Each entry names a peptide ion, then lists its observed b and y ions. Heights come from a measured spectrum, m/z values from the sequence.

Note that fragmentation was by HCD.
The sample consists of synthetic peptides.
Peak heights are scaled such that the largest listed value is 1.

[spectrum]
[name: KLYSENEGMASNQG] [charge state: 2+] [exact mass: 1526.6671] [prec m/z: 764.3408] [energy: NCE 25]
m/z | intensidad | asignación
204.098 | 0.33 | y2+
242.186 | 0.07 | b2+
318.141 | 0.19 | y3+
405.173 | 0.17 | y4+
476.210 | 0.21 | y5+
526.740 | 0.05 | b9++
562.258 | 0.13 | b10++
605.774 | 0.11 | b11++
607.250 | 0.04 | y6+
621.324 | 0.12 | b5+
662.796 | 0.17 | b12++
664.272 | 0.11 | y7+
726.825 | 1.00 | b13++
735.367 | 0.12 | b6+
793.315 | 0.04 | y8+
864.410 | 0.24 | b7+
907.357 | 0.06 | y9+
921.431 | 0.13 | b8+
1036.400 | 0.03 | y10+
1052.472 | 0.52 | b9+
1123.509 | 0.70 | b10+
1210.541 | 0.33 | b11+
1324.584 | 0.24 | b12+

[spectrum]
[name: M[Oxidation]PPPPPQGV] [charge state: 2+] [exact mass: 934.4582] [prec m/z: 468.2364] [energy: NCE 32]
m/z | intensidad | asignación
118.086 | 0.44 | y1+
175.108 | 0.53 | y2+
245.095 | 0.13 | b2+
342.148 | 0.39 | b3+
400.219 | 0.11 | y4+
439.201 | 1.00 | b4+
497.272 | 0.10 | y5+
536.254 | 0.67 | b5+
594.325 | 0.05 | y6+
633.307 | 0.07 | b6+
691.377 | 0.05 | y7+
761.365 | 0.07 | b7+
818.387 | 0.09 | b8+

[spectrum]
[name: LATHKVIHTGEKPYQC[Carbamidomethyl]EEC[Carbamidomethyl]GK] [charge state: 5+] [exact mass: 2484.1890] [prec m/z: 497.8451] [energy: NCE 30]
m/z | intensidad | asignación
147.113 | 0.29 | y1+
185.128 | 0.39 | b2+
204.134 | 0.36 | y2+
364.165 | 0.96 | y3+
391.644 | 0.09 | y6++
450.774 | 0.31 | b8++
493.208 | 1.00 | y4+
574.912 | 0.27 | y14+++
612.607 | 0.16 | y15+++
621.989 | 0.33 | b16+++
622.250 | 0.31 | y5+
645.629 | 0.14 | y16+++
665.004 | 0.15 | b17+++
688.328 | 0.54 | y17+++
734.014 | 0.42 | y18+++
742.811 | 0.32 | y12++
782.281 | 0.48 | y6+
793.335 | 0.59 | y13++

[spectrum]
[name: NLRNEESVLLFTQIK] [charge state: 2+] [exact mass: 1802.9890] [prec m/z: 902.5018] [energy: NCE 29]
m/z | intensidad | asignación
147.113 | 0.31 | y1+
228.134 | 0.05 | b2+
260.197 | 0.40 | y2+
388.255 | 0.18 | y3+
471.736 | 0.24 | b8++
489.303 | 0.41 | y4+
528.278 | 0.74 | b9++
584.820 | 0.64 | b10++
627.321 | 0.18 | b5+
636.372 | 0.31 | y5+
658.354 | 0.23 | b11++
708.878 | 0.15 | b12++
749.456 | 0.19 | y6+
756.363 | 0.08 | b6+
942.464 | 0.53 | b8+
1055.548 | 1.00 | b9+
1168.632 | 0.87 | b10+
1315.700 | 0.49 | b11+
1416.748 | 0.30 | b12+
1544.807 | 0.29 | b13+
1657.891 | 0.07 | b14+

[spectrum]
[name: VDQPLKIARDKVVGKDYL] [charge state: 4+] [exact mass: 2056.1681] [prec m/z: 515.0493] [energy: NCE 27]
m/z | intensidad | asignación
132.102 | 0.17 | y1+
215.103 | 0.12 | b2+
295.165 | 0.03 | y2+
343.161 | 0.05 | b3+
347.692 | 0.02 | y6++
397.226 | 0.01 | y7++
455.273 | 0.03 | b12+++
459.601 | 0.01 | y12+++
461.274 | 0.01 | y8++
488.296 | 0.02 | b13+++
502.300 | 0.03 | y13+++
511.311 | 0.06 | b9++
539.994 | 0.02 | y14+++
550.002 | 0.01 | b15+++
572.345 | 0.55 | y15+++
588.344 | 0.03 | b16+++
595.309 | 0.11 | y5+
615.031 | 0.12 | y16+++
632.356 | 0.05 | y11++
632.872 | 0.10 | b11++
642.698 | 0.07 | b17+++
653.374 | 1.00 | y17+++
682.406 | 0.05 | b12++
688.898 | 0.07 | y12++
694.377 | 0.07 | y6+
752.946 | 0.04 | y13++
793.445 | 0.02 | y7+
809.488 | 0.02 | y14++
824.499 | 0.02 | b15++
858.014 | 0.14 | y15++

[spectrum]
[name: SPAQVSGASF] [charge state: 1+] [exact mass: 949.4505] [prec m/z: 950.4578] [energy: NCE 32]
m/z | intensidad | asignación
166.086 | 0.01 | y1+
185.092 | 0.17 | b2+
253.118 | 0.08 | y2+
256.129 | 0.24 | b3+
324.155 | 0.01 | y3+
381.177 | 0.01 | y4+
384.188 | 1.00 | b4+
468.209 | 0.03 | y5+
483.256 | 0.37 | b5+
567.277 | 0.03 | y6+
570.288 | 0.07 | b6+
627.310 | 0.04 | b7+
695.336 | 0.01 | y7+
698.347 | 0.09 | b8+
785.379 | 0.02 | b9+
863.426 | 0.01 | y9+

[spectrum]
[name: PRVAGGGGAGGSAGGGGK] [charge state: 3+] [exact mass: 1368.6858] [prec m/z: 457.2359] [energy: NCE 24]
m/z | intensidad | asignación
147.113 | 0.09 | y1+
204.134 | 0.03 | y2+
267.138 | 0.10 | y7++
295.648 | 0.04 | y8++
298.169 | 0.05 | b7++
318.177 | 0.05 | y4+
324.159 | 0.08 | y9++
326.680 | 0.34 | b8++
359.678 | 0.08 | y10++
362.198 | 0.36 | b9++
375.199 | 0.31 | y5+
388.188 | 0.04 | y11++
390.709 | 0.20 | b10++
419.220 | 0.09 | b11++
446.236 | 0.30 | y6+
462.736 | 0.08 | b12++
526.765 | 0.03 | b14++
533.268 | 0.31 | y7+
538.310 | 0.07 | b6+
590.289 | 0.40 | y8+
595.331 | 0.15 | b7+
647.311 | 1.00 | y9+
652.353 | 0.80 | b8+
718.348 | 0.06 | y10+
723.390 | 0.42 | b9+
780.411 | 0.09 | b10+
837.433 | 0.05 | b11+